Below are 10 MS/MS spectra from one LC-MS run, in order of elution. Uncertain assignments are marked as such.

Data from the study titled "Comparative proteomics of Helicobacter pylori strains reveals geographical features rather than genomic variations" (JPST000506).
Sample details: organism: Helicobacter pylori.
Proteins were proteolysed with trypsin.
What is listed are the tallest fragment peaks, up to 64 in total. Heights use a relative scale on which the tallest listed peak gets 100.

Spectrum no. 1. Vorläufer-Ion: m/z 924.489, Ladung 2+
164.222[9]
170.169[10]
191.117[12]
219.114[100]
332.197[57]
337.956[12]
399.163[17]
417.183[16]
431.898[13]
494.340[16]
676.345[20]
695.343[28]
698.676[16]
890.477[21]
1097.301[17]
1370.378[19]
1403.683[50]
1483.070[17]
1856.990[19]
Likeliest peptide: FALIGGDGQVTLGNC[+57.0215]VVK (confidence 0.90)
Protein: ATP-dependent protease subunit HslV (hslV, O25253)
Taxon: Helicobacter pylori
Fragment annotation: 191.12 (a2+); 219.11 (b2+); 332.20 (b3+); 676.35 (y6+); 890.48 (y8+); 1403.68 (y14+)

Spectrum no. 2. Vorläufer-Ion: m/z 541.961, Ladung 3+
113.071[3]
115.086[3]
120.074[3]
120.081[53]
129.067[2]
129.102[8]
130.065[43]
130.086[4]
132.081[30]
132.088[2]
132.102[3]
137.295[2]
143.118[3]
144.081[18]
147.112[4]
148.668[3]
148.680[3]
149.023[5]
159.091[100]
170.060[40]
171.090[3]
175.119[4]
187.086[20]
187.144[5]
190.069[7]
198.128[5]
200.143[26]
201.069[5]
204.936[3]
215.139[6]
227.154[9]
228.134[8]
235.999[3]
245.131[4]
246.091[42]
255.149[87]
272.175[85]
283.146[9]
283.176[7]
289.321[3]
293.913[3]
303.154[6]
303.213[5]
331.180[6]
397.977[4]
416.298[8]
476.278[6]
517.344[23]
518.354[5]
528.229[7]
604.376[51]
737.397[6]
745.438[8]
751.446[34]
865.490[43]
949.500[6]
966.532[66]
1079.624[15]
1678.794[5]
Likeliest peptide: WLGGMLTNFSTIRK (confidence 0.99)
Protein: Small ribosomal subunit protein uS2 (rpsB, P56009)
Taxon: Helicobacter pylori
Fragment annotation: 120.08 (F immonium); 129.10 (y1-H2O+); 130.09 (y1-NH3+); 147.11 (y1+); 159.09 (W immonium); 187.14 (int LT-CO); 215.14 (int LT); 228.13 (int LGG); 245.13 (int ML); 246.09 (int GGM); 272.18 (a2+); 303.21 (y2+); 416.30 (y3+); 517.34 (y4+); 604.38 (y5+); 751.45 (y6+); 865.49 (y7+); 949.50 (y8-NH3+); 966.53 (y8+); 1079.62 (y9+)

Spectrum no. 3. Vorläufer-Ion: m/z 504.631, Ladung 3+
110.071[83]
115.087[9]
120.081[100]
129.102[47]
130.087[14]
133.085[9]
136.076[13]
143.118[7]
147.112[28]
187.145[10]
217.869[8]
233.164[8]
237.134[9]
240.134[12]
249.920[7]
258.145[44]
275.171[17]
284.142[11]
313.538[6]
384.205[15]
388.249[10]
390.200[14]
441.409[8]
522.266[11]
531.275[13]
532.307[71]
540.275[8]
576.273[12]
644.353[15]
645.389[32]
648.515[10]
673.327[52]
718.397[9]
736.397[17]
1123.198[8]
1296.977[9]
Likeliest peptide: TTHSILTLLSGIQK (confidence 0.90)
Protein: Methionine import ATP-binding protein MetN (metN, O26096)
Taxon: Helicobacter pylori
Fragment annotation: 110.07 (H immonium); 129.10 (y1-H2O+); 130.09 (y1-NH3+); 147.11 (y1+); 258.15 (y2-NH3+); 275.17 (y2+); 388.25 (y3+); 522.27 (b5-H2O+); 532.31 (y5+); 540.28 (b5+); 645.39 (y6+); 736.40 (b7-H2O+)
Apparently also in the isolation window: IFVHFPVPWNEK (3+), giving 390.20 (y3+); 576.27 (y4+); 644.35 (b5+); 673.33 (y5+)

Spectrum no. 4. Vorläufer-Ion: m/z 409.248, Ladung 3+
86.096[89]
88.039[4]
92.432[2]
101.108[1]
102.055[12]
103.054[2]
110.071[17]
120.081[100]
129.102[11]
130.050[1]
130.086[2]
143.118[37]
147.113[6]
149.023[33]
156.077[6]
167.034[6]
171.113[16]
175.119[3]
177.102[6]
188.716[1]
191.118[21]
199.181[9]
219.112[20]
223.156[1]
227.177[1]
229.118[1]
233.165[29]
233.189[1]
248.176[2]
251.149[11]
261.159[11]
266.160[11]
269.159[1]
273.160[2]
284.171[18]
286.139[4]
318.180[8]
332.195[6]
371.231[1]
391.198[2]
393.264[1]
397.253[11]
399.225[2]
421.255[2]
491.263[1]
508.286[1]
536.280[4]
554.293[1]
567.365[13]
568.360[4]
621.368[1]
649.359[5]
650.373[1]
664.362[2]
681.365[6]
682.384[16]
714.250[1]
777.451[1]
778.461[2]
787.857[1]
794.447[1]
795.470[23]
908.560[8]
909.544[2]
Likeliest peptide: VAFLLDGILHK (confidence 0.99)
Protein: Fe(2+) transporter FeoB (feoB, O25396)
Taxon: Helicobacter pylori
Fragment annotation: 86.10 (L/I immonium); 88.04 (D immonium); 101.11 (K immonium); 110.07 (H immonium); 120.08 (F immonium); 129.10 (y1-H2O+); 130.09 (y1-NH3+); 143.12 (a2+); 147.11 (y1+); 171.11 (b2+); 191.12 (int AF-CO); 199.18 (int LL-CO); 219.11 (int AF); 223.16 (int LH-CO); 227.18 (int LL); 229.12 (int LD); 233.17 (int FL-CO); 251.15 (int LH); 261.16 (int FL); 266.16 (y2-H2O+); 284.17 (y2+); 286.14 (int LDG); 318.18 (b3+); 332.20 (int AFL); 397.25 (y3+); 399.23 (int LLDG); 421.26 (int GILH); 567.37 (y5+); 682.38 (y6+); 777.45 (y7-H2O+); 795.47 (y7+); 908.56 (y8+)

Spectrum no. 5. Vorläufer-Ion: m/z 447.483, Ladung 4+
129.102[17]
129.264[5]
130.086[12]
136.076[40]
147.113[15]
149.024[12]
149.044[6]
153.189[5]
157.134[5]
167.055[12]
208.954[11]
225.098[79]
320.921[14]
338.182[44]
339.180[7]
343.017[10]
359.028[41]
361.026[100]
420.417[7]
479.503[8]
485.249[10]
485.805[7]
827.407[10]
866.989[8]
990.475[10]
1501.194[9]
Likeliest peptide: SHIFQALYDHLDSLK (confidence 0.90)
Fragment annotation: 129.10 (y1-H2O+); 130.09 (y1-NH3+); 136.08 (Y immonium); 147.11 (y1+); 225.10 (b2+); 338.18 (b3+); 485.25 (b4+); 990.48 (y8+)

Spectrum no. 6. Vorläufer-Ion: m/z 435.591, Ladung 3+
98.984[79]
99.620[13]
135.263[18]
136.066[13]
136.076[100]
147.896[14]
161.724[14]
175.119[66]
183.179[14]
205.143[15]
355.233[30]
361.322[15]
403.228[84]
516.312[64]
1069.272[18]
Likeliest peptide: LLQIASYLVER (confidence 0.90)
Protein: 4-hydroxy-3-methylbut-2-enyl diphosphate reductase (ispH, P65185)
Taxon: Helicobacter pylori
Fragment annotation: 136.08 (Y immonium); 175.12 (y1+); 355.23 (b3+); 403.23 (y3+); 516.31 (y4+)

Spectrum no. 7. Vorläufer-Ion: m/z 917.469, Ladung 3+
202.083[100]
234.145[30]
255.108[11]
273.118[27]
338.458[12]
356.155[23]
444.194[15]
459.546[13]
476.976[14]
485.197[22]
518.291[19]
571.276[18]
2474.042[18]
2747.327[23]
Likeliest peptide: SNATEILDNEEVLSYRGDIINGISK (confidence 0.60)
Fragment annotation: 202.08 (b2+); 234.15 (y2+); 255.11 (b3-H2O+); 273.12 (b3+); 356.16 (b4-H2O+); 485.20 (b5-H2O+); 518.29 (y5+)

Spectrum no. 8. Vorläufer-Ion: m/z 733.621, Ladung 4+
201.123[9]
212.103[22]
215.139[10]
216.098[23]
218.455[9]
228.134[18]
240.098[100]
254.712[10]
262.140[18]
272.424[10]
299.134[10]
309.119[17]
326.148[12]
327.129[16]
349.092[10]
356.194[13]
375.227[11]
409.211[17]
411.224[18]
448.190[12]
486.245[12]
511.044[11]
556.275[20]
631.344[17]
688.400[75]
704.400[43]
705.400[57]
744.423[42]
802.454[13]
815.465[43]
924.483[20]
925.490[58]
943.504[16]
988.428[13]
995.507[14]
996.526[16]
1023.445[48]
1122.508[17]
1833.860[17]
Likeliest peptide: [-17.0265]-QQSQTLEDLRNEIHANQQAIQQLDK (confidence 0.90)
Fragment annotation: 212.10 (a2+); 240.10 (b2+); 262.14 (y2+); 299.13 (a3+); 309.12 (b3-H2O+); 327.13 (b3+); 375.23 (y3+); 631.34 (y5+); 744.42 (y6+); 815.47 (y7+); 943.50 (y8+)

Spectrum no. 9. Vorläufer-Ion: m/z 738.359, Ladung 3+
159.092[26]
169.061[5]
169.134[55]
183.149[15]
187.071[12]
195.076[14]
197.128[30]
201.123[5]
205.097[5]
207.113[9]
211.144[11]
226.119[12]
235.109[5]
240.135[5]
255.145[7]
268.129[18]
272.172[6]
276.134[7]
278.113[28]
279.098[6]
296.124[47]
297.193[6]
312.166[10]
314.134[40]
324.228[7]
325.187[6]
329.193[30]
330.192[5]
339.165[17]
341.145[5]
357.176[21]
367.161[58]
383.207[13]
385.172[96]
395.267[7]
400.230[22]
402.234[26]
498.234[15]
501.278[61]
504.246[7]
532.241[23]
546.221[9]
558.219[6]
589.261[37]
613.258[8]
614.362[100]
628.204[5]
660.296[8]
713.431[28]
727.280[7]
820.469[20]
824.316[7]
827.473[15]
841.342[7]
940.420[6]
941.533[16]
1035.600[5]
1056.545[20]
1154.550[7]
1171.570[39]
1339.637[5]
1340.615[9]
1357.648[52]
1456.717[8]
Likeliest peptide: [-17.0265]-QTTAFGAPVWDDNNVITAGPR (confidence 0.99)
Protein: Catalase (katA, P77872)
Taxon: Helicobacter pylori
Fragment annotation: 159.09 (W immonium); 169.13 (int PV-CO); 195.08 (b2-H2O+); 197.13 (int PV); 205.10 (int FG); 226.12 (int GAP); 255.15 (y2-NH3+); 272.17 (y2+); 276.13 (int AFG); 296.12 (b3-H2O+); 312.17 (y3-NH3+); 314.13 (b3+); 325.19 (int GAPV); 329.19 (y3+); 357.18 (a4+); 367.16 (b4-H2O+); 383.21 (y4-NH3+); 385.17 (b4+); 400.23 (y4+); 498.23 (int PVWD); 501.28 (y5+); 504.25 (a5+); 532.24 (b5+); 589.26 (b6+); 613.26 (int PVWDD); 614.36 (y6+); 660.30 (b7+); 713.43 (y7+); 827.47 (y8+); 1056.55 (y10+); 1154.55 (y11-NH3+); 1171.57 (y11+); 1339.64 (y12-H2O+); 1340.62 (y12-NH3+); 1357.65 (y12+); 1456.72 (y13+)

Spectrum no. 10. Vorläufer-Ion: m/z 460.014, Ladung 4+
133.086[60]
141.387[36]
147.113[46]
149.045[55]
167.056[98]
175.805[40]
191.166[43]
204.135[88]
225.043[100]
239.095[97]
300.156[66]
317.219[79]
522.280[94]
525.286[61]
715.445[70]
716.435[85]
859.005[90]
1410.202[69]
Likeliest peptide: RLDHLM[+15.9949]NLIGELVLGK (confidence 0.90)
Protein: Sensor histidine kinase CheAY (cheAY, O25153)
Taxon: Helicobacter pylori
Fragment annotation: 147.11 (y1+); 204.14 (y2+); 300.16 (int IGE); 317.22 (y3+); 522.28 (b4+); 715.45 (y7+)